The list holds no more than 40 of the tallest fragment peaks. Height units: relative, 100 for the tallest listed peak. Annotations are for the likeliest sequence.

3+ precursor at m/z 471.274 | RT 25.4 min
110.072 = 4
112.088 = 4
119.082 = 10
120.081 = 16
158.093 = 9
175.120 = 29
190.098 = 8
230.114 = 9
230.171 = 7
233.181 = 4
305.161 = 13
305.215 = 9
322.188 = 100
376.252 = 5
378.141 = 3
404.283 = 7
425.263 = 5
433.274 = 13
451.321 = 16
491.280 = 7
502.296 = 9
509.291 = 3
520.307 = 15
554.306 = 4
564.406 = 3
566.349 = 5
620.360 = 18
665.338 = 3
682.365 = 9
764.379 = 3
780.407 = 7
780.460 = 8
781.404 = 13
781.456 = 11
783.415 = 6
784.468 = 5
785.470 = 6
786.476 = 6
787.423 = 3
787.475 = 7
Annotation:
y1 175.120
y3 425.263
y4 554.306
y5 682.365
b1 433.274
b2 520.307
y1-NH3 158.093
y5-NH3 665.338
b2-H2O 502.296
immonium H 110.072
immonium R-NH3 112.088
tag ion 305.215
Peptide call: [TMTpro]-QSPLQEHLR
Posterior probability: 99%
Modifications: a TMTpro tag on the N-terminus
Calculated monoisotopic mass: 1410.7904 Da
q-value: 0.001
Protein's organism: Mus musculus
Residues whose order the peaks leave open: P3-L4, H7-L8

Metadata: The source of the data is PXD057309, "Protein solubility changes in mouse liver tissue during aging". The sample was taken from Mus musculus. The study examines how protein solubility changes in mouse liver with age, profiling soluble and insoluble (insolubilome) protein fractions. Liver tissue fractions from mice of different ages were TMT 18-plex labelled, pooled and fractionated, so each run holds all conditions. Conditions of this sample: run type: fraction series; material: liver; fraction: 31. Protease for the digest: trypsin. Run on Orbitrap Exploris 480, fragmented with HCD.